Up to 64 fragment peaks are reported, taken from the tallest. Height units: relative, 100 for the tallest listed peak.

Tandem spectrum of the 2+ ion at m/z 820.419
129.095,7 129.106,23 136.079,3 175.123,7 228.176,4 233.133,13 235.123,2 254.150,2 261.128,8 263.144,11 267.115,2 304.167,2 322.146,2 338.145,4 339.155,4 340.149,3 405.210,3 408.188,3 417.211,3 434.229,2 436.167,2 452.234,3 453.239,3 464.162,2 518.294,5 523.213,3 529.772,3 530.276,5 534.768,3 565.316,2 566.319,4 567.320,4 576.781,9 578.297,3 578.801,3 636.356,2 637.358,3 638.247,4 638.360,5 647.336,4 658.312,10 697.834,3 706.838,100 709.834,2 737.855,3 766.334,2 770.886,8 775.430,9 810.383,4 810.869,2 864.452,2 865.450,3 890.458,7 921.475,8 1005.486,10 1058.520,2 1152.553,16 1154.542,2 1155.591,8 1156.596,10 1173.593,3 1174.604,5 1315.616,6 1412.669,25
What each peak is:
405.210	y_3
518.294	y_4
647.336	y_5
775.430	y_6
890.458	y_7
1005.486	y_8
1152.553	y_9
576.781	y_9^2+
1315.616	y_10
658.312	y_10^2+
1412.669	y_11
706.838	y_11^2+
770.886	y_12^2+
697.834	y_11-18^2+
638.247	PYFDD internal
Candidate: VKPYFDDKELTER
Probability: 99%
Modifications: none
Backbone bonds with an ion: 10 of 12
Source protein: Dedicator of cytokinesis protein 11 (DOCK11, Q5JSL3)
Position in protein: 1838-1850
Protein's organism: Homo sapiens
Neutral mass: 1638.823 Da
Residues the ladder does not order: T11-R13

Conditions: Origin (species): Homo sapiens. Recorded for this sample: material: peripheral blood mononuclear cell nuclear extract; treatment: none (nuclear proteome); extract: nuclear extract, FASP digest; method: label-free, SAX fractionation; fraction: SAX pH 8. Peptides were fragmented with HCD.